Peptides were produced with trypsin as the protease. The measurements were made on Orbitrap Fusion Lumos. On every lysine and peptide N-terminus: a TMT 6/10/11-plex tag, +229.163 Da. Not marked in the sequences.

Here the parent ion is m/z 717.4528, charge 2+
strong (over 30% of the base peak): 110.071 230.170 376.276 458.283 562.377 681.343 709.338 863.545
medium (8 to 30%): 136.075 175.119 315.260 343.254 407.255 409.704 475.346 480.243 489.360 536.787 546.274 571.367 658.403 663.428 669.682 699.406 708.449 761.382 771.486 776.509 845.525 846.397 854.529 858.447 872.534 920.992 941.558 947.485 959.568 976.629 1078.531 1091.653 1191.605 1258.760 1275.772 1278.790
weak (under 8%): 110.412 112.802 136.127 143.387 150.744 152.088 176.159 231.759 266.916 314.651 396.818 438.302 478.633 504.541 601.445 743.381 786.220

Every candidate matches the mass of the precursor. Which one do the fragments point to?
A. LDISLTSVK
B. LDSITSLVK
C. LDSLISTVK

LDISLTSVK (A).

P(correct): 99%
Fragment matches: cleaved tag = 230.170, b2 = 458.283, y1 = 376.276, y6 = 863.545, y3 = 562.377, b4 = 658.403, y8 = 1091.653, y7 = 976.629, a1 = 315.260, b1 = 343.254, y2 = 475.346, prec-18^2 = 708.449, b6 = 872.534, y4 = 663.428, b3 = 571.367, b7-18 = 941.558, b5 = 771.486, y5 = 776.509, b6-18 = 854.529, b7 = 959.568, y6-18 = 845.525